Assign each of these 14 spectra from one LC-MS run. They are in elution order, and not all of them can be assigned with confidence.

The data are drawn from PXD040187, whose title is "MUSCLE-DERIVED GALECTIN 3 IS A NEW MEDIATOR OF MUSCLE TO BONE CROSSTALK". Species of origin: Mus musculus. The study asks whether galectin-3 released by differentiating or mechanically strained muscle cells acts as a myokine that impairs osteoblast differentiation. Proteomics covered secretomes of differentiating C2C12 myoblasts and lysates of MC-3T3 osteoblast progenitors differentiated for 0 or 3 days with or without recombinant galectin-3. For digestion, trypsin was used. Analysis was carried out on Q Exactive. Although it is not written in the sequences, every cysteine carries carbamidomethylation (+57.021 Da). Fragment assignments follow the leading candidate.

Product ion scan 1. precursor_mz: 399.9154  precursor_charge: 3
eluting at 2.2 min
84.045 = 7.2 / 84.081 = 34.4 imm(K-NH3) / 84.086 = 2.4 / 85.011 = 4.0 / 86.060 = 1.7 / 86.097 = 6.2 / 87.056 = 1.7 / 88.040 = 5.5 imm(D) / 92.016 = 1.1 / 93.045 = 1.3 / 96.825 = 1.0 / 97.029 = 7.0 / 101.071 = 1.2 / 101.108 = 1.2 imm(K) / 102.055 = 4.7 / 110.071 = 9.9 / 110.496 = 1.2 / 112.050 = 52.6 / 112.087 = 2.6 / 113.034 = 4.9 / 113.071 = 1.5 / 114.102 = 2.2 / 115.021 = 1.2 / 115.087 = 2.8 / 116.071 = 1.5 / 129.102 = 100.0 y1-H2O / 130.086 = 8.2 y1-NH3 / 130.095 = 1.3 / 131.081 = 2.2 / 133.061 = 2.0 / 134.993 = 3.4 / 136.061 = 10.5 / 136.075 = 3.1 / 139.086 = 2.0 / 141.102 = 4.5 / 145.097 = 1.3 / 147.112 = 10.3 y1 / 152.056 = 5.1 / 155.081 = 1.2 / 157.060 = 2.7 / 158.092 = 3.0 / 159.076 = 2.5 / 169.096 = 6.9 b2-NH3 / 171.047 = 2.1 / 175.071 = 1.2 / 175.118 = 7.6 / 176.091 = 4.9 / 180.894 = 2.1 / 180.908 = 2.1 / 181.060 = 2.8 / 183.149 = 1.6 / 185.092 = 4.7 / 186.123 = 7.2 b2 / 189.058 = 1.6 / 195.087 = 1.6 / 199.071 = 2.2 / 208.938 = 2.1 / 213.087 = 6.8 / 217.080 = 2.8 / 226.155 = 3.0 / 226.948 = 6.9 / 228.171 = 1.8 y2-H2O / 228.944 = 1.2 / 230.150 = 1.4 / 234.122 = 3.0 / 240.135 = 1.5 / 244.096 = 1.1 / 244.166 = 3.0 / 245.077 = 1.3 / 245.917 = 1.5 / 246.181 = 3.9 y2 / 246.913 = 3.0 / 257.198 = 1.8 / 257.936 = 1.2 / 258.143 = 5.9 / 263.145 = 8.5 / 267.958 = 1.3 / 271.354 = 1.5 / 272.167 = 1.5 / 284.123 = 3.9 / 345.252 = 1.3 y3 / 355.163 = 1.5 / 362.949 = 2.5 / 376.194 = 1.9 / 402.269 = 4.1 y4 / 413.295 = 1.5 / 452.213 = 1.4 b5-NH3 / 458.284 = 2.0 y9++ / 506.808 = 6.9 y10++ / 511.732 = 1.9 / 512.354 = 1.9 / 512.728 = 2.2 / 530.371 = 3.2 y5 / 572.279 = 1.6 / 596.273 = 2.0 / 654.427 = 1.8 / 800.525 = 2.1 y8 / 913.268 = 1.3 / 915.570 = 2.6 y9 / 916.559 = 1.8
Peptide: GKPDAAKKGVVK
Probability: 90%
Next best: none close
Mass error: +0.2 ppm; Measured neutral mass: 1196.724 Da

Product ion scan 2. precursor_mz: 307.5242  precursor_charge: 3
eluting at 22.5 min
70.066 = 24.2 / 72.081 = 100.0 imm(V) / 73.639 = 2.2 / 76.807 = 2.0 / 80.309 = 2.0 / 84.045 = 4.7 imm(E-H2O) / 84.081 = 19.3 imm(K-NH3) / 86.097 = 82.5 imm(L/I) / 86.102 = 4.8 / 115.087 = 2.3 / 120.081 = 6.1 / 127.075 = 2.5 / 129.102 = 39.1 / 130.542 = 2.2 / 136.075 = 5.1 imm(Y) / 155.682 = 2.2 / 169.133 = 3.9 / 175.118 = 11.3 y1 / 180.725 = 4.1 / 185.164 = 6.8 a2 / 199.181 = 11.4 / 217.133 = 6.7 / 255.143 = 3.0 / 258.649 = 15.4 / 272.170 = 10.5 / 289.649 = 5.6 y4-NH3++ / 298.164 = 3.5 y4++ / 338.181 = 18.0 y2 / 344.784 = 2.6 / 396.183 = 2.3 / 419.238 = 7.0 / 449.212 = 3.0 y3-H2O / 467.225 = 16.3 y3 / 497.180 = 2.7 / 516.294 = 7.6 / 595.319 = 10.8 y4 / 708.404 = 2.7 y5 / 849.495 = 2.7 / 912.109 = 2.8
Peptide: VLLKEYR
Probability: 50%
Next best: VLIKEYR - 50%
Leucine and isoleucine cannot be told apart here.
Measured neutral mass: 919.551 Da

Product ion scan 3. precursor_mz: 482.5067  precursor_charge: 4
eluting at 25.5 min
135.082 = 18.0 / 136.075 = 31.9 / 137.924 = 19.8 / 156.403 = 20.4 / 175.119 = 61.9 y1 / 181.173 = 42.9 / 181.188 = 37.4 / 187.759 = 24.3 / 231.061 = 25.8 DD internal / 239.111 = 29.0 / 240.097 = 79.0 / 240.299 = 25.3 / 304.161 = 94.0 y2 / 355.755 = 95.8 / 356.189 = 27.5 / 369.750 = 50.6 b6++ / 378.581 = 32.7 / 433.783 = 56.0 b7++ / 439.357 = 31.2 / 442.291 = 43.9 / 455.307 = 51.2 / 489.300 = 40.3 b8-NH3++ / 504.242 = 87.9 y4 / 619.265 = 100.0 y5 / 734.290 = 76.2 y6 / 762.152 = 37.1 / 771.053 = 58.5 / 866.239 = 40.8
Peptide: RKIQVLQQQADDAEER
Probability: 90%
Next best: none close
Mass error: +3.0 ppm; Measured neutral mass: 1925.998 Da

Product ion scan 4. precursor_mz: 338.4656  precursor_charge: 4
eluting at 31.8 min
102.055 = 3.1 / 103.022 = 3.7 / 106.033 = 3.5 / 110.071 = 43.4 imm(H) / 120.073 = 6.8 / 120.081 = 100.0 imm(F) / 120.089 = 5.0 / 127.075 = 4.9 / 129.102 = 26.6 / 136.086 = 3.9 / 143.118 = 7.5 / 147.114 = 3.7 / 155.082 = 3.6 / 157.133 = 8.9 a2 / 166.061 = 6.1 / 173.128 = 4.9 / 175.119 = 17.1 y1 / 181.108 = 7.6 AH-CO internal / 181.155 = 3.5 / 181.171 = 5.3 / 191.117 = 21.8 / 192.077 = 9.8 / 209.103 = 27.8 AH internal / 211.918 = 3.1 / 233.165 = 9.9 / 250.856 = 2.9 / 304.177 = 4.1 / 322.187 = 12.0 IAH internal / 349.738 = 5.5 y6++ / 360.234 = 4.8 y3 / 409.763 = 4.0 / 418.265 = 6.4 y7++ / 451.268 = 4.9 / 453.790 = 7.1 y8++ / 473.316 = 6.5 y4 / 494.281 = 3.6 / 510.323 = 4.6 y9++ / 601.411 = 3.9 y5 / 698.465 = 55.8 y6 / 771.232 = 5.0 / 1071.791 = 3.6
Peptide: LAFIAHPKLGKR
Probability: 99%
Next best: none close
Mass error: +2.7 ppm; Measured neutral mass: 1349.833 Da

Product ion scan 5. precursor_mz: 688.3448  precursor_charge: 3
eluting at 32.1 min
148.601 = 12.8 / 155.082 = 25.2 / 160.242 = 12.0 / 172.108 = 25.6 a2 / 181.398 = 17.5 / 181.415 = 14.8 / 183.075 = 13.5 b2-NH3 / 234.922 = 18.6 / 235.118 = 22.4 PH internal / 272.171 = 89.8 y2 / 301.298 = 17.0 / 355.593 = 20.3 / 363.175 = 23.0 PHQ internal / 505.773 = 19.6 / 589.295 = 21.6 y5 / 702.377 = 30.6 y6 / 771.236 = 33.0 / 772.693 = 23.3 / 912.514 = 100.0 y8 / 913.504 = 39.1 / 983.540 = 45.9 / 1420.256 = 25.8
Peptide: QASGSSAEPHQAPLLSTEPR
Probability: 90%
Next best: none close
Mass error: +2.2 ppm; Measured neutral mass: 2062.013 Da

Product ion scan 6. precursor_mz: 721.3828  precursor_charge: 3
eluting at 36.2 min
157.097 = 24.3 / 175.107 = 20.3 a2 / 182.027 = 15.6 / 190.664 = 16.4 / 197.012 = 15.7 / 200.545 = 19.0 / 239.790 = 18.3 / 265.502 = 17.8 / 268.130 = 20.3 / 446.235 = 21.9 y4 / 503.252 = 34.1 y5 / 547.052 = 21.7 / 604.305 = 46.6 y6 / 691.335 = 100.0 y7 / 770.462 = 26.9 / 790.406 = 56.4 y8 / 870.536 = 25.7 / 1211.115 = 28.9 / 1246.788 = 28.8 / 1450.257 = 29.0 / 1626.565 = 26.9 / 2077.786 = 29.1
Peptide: TTPTVSKATSPSTLVSTGPSSR
Probability: 60%
Next best: other - 40%
Measured neutral mass: 2161.127 Da

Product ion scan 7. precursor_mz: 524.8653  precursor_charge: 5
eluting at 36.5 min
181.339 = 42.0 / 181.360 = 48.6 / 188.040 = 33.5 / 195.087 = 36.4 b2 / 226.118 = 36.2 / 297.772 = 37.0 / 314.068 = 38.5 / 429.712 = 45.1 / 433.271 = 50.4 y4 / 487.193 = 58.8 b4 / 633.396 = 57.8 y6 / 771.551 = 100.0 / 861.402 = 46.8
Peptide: GHYEVTGSDDEAGKLQGSGVSLASKK
Probability: 60%
Next best: other - 40%
Measured neutral mass: 2619.290 Da

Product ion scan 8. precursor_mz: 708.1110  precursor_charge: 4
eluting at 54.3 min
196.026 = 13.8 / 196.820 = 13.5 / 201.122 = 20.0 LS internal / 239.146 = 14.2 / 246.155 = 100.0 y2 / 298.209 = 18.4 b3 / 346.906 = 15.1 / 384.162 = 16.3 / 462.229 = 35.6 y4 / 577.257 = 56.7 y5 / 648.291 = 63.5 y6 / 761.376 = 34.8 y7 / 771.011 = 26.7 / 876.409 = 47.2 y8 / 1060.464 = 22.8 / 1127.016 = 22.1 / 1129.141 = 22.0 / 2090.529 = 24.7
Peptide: ALLALAKGDRCQDLSVNQDLADTDAR
Probability: 90%
Next best: none close
Mass error: +2.2 ppm; Measured neutral mass: 2828.415 Da

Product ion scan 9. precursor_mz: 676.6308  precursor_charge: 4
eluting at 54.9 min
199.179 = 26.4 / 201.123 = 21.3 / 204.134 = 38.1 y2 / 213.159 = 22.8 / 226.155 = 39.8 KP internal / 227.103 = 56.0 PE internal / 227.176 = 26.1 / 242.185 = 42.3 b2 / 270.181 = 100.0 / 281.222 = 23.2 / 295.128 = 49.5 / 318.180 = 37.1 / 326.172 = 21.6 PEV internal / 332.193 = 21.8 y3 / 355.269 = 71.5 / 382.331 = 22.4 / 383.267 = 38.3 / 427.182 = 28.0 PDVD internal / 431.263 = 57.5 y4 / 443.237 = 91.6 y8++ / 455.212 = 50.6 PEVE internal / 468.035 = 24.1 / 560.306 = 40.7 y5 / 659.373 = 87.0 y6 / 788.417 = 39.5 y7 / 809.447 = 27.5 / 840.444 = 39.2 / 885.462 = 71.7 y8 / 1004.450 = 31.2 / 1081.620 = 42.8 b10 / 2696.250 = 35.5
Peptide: LKKPDVDITAPKVDINAPEVEVQGK
Probability: 90%
Next best: none close
Mass error: +3.2 ppm; Measured neutral mass: 2702.494 Da

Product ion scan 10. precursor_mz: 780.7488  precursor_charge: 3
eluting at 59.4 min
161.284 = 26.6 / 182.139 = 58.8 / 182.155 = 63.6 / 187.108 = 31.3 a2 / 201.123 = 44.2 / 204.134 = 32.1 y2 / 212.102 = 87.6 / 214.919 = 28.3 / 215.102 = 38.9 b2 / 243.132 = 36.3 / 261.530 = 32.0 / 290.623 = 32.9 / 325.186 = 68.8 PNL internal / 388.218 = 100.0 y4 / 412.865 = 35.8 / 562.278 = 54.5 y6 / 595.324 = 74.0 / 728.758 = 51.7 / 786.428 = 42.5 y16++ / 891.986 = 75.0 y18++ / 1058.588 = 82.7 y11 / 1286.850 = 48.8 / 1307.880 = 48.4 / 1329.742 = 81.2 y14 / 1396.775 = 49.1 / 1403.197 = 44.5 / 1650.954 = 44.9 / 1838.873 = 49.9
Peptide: VDIETPNLEGTLTGPKISSPSGK
Probability: 90%
Next best: none close
Mass error: +1.1 ppm; Measured neutral mass: 2339.225 Da

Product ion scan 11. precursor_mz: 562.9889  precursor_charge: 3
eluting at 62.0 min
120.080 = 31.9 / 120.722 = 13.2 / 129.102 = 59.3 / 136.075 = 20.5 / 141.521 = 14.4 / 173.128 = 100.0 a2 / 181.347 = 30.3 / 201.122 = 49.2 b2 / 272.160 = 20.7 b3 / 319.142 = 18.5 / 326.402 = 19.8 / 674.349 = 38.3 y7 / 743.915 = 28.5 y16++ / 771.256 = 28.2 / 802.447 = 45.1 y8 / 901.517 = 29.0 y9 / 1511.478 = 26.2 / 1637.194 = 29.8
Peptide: SIAAATSALVKAASAAQR
Probability: 90%
Next best: none close
Mass error: +1.4 ppm; Measured neutral mass: 1685.945 Da

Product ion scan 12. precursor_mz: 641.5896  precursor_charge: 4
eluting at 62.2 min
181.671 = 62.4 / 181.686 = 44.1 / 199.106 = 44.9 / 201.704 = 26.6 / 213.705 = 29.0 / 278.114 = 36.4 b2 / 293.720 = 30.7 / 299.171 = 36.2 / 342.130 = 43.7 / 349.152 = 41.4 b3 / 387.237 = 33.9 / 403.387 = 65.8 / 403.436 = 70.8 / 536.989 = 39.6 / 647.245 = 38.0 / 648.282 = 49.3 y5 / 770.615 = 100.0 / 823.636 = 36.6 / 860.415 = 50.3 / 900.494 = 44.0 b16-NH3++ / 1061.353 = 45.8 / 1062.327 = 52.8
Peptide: YNALKIPVPEDKYTALVDQEEK
Probability: 60%
Next best: other - 40%
Measured neutral mass: 2562.329 Da

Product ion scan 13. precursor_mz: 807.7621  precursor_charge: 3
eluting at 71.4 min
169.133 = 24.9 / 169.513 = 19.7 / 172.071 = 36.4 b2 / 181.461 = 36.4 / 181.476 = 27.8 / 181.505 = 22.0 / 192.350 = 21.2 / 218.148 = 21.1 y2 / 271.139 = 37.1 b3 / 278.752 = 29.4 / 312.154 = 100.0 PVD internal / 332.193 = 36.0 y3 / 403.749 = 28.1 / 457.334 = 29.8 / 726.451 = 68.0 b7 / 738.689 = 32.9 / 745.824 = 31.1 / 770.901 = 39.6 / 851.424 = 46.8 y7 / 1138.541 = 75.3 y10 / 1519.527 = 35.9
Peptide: NGVKITLPVDFVTADKFDENAK
Probability: 90%
Next best: none close
Mass error: +2.4 ppm; Measured neutral mass: 2420.264 Da

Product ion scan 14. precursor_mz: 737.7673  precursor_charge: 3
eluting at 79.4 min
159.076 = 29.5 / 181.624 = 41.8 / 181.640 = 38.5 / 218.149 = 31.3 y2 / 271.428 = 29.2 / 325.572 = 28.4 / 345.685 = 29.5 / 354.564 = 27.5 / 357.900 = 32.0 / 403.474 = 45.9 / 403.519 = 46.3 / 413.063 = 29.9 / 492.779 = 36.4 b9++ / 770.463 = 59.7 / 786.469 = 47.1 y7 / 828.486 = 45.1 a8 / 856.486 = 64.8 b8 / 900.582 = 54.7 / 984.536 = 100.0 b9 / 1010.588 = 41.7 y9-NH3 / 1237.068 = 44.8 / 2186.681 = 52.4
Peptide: IRIDSLSAQLSQLQKQLAAK
Probability: 60%
Next best: other - 40%
Measured neutral mass: 2210.280 Da